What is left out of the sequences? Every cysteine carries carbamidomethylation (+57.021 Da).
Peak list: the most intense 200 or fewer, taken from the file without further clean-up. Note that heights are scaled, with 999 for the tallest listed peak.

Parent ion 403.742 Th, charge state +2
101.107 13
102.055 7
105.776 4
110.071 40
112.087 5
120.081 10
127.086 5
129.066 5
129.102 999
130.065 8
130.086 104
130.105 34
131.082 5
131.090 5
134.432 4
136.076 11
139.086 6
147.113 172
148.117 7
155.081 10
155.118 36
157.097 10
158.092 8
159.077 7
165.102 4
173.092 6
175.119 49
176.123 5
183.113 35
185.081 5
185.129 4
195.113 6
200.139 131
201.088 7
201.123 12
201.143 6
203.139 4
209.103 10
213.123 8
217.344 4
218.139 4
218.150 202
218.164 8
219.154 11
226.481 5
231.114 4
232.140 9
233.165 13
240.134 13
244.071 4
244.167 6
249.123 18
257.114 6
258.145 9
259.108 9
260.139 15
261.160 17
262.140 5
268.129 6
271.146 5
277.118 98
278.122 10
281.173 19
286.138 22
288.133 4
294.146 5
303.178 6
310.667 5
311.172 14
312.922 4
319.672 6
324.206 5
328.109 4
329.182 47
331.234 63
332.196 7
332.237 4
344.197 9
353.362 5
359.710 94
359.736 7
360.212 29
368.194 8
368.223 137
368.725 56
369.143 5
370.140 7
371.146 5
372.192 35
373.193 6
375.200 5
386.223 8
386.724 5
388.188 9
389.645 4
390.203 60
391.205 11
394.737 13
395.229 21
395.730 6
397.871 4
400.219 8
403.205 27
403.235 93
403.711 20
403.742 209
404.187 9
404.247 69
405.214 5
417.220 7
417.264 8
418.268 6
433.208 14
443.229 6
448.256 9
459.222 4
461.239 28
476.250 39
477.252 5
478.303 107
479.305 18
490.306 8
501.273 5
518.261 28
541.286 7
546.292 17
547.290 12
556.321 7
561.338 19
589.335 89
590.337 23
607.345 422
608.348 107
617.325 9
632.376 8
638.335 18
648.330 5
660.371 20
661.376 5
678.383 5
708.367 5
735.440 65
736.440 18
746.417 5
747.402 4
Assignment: AKEFIAK (secure, 98%)
Theoretical neutral mass: 805.4698 Da
Intensity explained: 82%
Observed mass: 805.469 Da
Order not shown by the fragments: none
Interpreted peaks:
| m/z | ion |
|---|---|
| 129.102 | y1-H2O |
| 607.345 | y5 |
| 403.742 | parent^2 |
| 218.150 | y2 |
| 147.113 | y1 |
| 368.223 | y6^2 |
| 200.139 | b2 |
| 478.303 | y4 |
| 608.348 | y5 iso1 |
| 130.086 | y1-NH3 |
| 277.118 | int. EF |
| 359.710 | y6-NH3^2 |
| 589.335 | b5 |
| 404.247 | parent^2 iso1 |
| 735.440 | y6 |
| 331.234 | y3 |
| 390.203 | int. EFI |
| 368.725 | y6^2 iso1 |
| 329.182 | b3 |
| 476.250 | b4 |
| 372.192 | int. EFI-H2O |
| 183.113 | b2-NH3 |
| 130.105 | y1-H2O iso1 |
| 360.212 | y6-NH3^2 iso1 |
| 461.239 | int. EFIA |
| 590.337 | b5 iso1 |
| 395.229 | parent-NH3^2 |
| 660.371 | b6 |
| 561.338 | a5 |
| 479.305 | y4 iso1 |
| 249.123 | int. EF-CO |
| 736.440 | y6 iso1 |
| 261.160 | int. FI |
| 311.172 | b3-H2O |
| 101.107 | K immonium |
| 233.165 | int. FI-CO |
| 240.134 | int. KE-H2O |
| 394.737 | parent-H2O^2 |
| 201.123 | y2-NH3 |
| 219.154 | y2 iso1 |
| 391.205 | int. EFI iso1 |
| 120.081 | F immonium |
| 278.122 | int. EF iso1 |
| 258.145 | int. KE |
| 448.256 | a4 |
| 259.108 | int. EF-H2O |
| 632.376 | a6 |
| 102.055 | E immonium |
| 332.196 | int. FIA |
| 148.117 | y1 iso1 |
| 395.730 | parent-NH3^2 iso1 |
| 201.143 | b2 iso1 |
| 373.193 | int. EFI-H2O iso1 |
| 661.376 | b6 iso1 |
| 131.090 | y1-NH3 iso1 |
| 477.252 | b4 iso1 |
| 405.214 | int. KEF |
| 185.129 | int. IA |
| 459.222 | b4-NH3 |
| 332.237 | y3 iso1 |

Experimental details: Protein cleavage by trypsin. For these measurements the instrument was Orbitrap Exploris 480 and fragmentation was done by HCD.